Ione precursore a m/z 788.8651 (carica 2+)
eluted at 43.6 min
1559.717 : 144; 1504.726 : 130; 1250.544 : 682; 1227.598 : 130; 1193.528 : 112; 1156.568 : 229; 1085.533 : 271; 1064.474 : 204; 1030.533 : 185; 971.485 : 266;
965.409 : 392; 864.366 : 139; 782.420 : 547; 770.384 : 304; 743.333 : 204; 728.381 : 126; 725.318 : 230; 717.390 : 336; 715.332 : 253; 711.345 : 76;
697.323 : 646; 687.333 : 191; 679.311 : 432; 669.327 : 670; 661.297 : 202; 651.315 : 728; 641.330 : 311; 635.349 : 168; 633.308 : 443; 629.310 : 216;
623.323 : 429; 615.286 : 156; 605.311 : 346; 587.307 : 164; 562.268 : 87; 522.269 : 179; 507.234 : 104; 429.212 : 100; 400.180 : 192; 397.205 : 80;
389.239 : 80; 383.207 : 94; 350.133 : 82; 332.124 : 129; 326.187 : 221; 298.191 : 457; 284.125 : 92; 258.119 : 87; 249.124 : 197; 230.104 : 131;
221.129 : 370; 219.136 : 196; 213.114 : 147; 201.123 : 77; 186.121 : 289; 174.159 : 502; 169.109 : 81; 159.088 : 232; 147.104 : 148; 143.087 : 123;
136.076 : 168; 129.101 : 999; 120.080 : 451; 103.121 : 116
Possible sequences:
1. DSFAANWGVMVSHR	0.75
Measured neutral mass: 1575.716 Da
Identified fragments:
120.08	immonium F
679.31	y12-NH3^2
1085.53	y9
971.49	y8
159.09	immonium W
1156.57	y10
629.31	y5
1227.60	y11
332.12	b3-H2O
728.38	y6
350.13	b3
711.35	y6-NH3

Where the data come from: The proteins underwent trypsin digestion.